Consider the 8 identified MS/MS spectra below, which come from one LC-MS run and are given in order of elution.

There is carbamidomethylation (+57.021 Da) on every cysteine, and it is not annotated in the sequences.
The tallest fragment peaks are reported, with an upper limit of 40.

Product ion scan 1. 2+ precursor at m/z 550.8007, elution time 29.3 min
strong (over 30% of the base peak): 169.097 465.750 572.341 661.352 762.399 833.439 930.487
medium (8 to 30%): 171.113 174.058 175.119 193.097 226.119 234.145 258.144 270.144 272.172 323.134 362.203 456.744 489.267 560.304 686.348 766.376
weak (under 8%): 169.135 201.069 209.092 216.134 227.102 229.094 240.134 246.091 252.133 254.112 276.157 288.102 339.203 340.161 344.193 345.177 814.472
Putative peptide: AVPATTANVEK - 0.99
Modifications: none
Assigned peaks: PA internal at 169.097, b2 at 171.113, PAT-18 internal at 252.133, y2-18 at 258.144, PAT internal at 270.144, y2 at 276.157, b4 at 339.203, ATTA internal at 345.177, y9-18^2 at 456.744, y9^2 at 465.750, y4 at 489.267, y5 at 560.304, y6 at 661.352, y7 at 762.399, y8 at 833.439, y9 at 930.487

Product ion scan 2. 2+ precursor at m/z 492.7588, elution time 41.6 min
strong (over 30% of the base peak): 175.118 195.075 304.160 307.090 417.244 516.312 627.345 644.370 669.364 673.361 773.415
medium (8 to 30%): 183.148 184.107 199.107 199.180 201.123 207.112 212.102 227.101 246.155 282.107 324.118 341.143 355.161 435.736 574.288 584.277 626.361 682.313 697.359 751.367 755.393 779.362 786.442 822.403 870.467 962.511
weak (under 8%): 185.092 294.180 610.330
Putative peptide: NPEQVIER - 0.99
Modifications: none
Assigned peaks: y1 at 175.118, a2 at 184.107, b2-17 at 195.075, PE-28 internal at 199.107, b2 at 212.102, PE internal at 227.101, y2 at 304.160, b3-17 at 324.118, b3 at 341.143, PEQ internal at 355.161, y3 at 417.244, y7^2 at 435.736, y4 at 516.312, y5-18 at 626.361, y5-17 at 627.345, y5 at 644.370, y6 at 773.415, y7 at 870.467

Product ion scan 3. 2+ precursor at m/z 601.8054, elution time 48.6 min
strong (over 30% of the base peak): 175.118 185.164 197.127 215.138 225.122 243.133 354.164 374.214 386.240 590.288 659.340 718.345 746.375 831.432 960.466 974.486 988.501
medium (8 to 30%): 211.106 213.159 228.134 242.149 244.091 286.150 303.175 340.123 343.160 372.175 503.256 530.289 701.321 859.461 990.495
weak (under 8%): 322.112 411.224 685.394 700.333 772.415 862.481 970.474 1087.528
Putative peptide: EIELQSEAQR - 0.99
Modifications: none
Assigned peaks: y1 at 175.118, a2 at 215.138, b2-18 at 225.122, LQ internal at 242.149, b2 at 243.133, y2-17 at 286.150, y2 at 303.175, b3-18 at 354.164, b3 at 372.175, y3 at 374.214, y4 at 503.256, y5 at 590.288, y6-18 at 700.333, y6-17 at 701.321, y6 at 718.345, y7 at 831.432, y8 at 960.466

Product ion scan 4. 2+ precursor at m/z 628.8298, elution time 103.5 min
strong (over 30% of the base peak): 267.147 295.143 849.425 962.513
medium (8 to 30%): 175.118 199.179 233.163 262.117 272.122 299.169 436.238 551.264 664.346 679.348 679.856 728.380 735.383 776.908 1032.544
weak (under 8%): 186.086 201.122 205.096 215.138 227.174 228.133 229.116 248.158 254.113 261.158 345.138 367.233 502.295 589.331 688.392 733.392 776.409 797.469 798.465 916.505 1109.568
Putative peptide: FFLNAIDSTTK - 0.99
Modifications: none
Assigned peaks: NA internal at 186.086, ID-28 internal at 201.122, LN internal at 228.133, ID internal at 229.116, FL-28 internal at 233.163, y2 at 248.158, FL internal at 261.158, a2 at 267.147, b2 at 295.143, LNA internal at 299.169, y4 at 436.238, y5 at 551.264, y6 at 664.346, y7 at 735.383, y8 at 849.425, y9 at 962.513, y10 at 1109.568

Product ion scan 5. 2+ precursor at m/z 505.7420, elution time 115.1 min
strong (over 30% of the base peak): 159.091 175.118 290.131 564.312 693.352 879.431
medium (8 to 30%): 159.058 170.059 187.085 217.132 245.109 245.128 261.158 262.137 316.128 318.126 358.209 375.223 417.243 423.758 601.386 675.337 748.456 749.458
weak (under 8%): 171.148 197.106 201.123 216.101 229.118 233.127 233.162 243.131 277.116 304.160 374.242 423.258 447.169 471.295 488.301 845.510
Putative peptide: MWEFLER - 0.95
Modifications: none
Assigned peaks: immonium W at 159.091, y1 at 175.118, FL-28 internal at 233.162, LE internal at 243.131, FL internal at 261.158, EF internal at 277.116, a2 at 290.131, y2 at 304.160, WE internal at 316.128, b2 at 318.126, y3 at 417.243, b3 at 447.169, y4 at 564.312, y5-18 at 675.337, y5 at 693.352, y6 at 879.431

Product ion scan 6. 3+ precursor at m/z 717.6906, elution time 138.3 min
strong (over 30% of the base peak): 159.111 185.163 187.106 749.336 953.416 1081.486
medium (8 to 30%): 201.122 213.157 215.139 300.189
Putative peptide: SVLASLEEIQQGFNSADSGAK - 0.90
Modifications: none
Assigned peaks: a2 at 159.111, VL-28 internal at 185.163, b2 at 187.106, y2-17 at 201.122, VL internal at 213.157, b3 at 300.189, y8 at 749.336, y10 at 953.416, y11 at 1081.486

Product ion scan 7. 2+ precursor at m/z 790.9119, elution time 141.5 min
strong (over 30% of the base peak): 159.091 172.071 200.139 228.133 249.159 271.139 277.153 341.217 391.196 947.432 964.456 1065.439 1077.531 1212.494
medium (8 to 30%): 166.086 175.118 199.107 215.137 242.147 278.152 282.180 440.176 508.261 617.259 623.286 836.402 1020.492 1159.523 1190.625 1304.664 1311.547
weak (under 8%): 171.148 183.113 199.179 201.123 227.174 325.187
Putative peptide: YINLLQNVDMVMK - 0.99
Modifications: none
Assigned peaks: LL-28 internal at 199.179, IN-28 internal at 200.139, LL internal at 227.174, IN internal at 228.133, LQ internal at 242.147, a2 at 249.159, b2 at 277.153, y2 at 278.152, INL internal at 341.217, b3 at 391.196, y4 at 508.261, y5 at 623.286, y7 at 836.402, y8-17 at 947.432, y8 at 964.456, y9 at 1077.531, y10 at 1190.625, y11 at 1304.664

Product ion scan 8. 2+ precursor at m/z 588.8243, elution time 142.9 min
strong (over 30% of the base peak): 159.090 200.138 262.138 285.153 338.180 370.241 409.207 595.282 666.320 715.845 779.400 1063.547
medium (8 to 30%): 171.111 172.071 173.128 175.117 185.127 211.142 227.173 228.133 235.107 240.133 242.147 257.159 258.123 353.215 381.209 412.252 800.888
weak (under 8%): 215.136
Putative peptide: IGNILAWFDK - 0.99
Modifications: none
Assigned peaks: immonium W at 159.090, b2 at 171.111, GN internal at 172.071, LA internal at 185.127, NI-28 internal at 200.138, IL internal at 227.173, NI internal at 228.133, a3 at 257.159, AW internal at 258.123, y2 at 262.138, b3 at 285.153, b4-17 at 381.209, y3 at 409.207, NILA internal at 412.252, y4 at 595.282, y5 at 666.320, y6 at 779.400, y9 at 1063.547

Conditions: The sample was digested using trypsin. Mass spectrometer used: Q Exactive.